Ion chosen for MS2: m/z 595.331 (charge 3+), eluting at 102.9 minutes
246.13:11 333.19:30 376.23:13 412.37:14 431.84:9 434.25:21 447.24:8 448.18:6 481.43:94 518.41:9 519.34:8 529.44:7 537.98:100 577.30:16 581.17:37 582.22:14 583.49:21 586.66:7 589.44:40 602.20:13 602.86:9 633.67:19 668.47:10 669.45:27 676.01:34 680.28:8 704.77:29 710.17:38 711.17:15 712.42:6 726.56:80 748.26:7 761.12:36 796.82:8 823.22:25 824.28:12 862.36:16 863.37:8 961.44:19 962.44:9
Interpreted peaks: 246.13 is y_2; 333.19 is y_3; 434.25 is y_4; 581.17 is y_5; 710.17 is y_6; 823.22 is y_7; 412.37 is y_7^2; 748.26 is b_4; 862.36 is b_5; 431.84 is b_5^2; 961.44 is b_6; 481.43 is b_6^2; 537.98 is b_7^2; 602.20 is b_8^2; 676.01 is b_9^2; 726.56 is b_10^2; 761.12 is b_11-H2O^2; 589.44 is prec-H2O^3; 582.22 is y_5 13C; 711.17 is y_6 13C; 824.28 is y_7 13C; 863.37 is b_5 13C; 962.44 is b_6 13C
Candidates:
1. (tmt)-YELLNVLEFTSAR | 0.99
Theoretical neutral mass: 1782.9719 Da; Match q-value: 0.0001; From protein: Phospholipid-transporting ATPase IA (Atp8a1, P70704); Organism: Mus musculus; Order not fixed by the main ion series: Y1-L4, A12-R13

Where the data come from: Species of origin: Mus musculus. Peptides were produced with trypsin as the protease. The spectra were recorded with CID fragmentation. Fragments were measured at unit resolution, so match them within 0.5 m/z.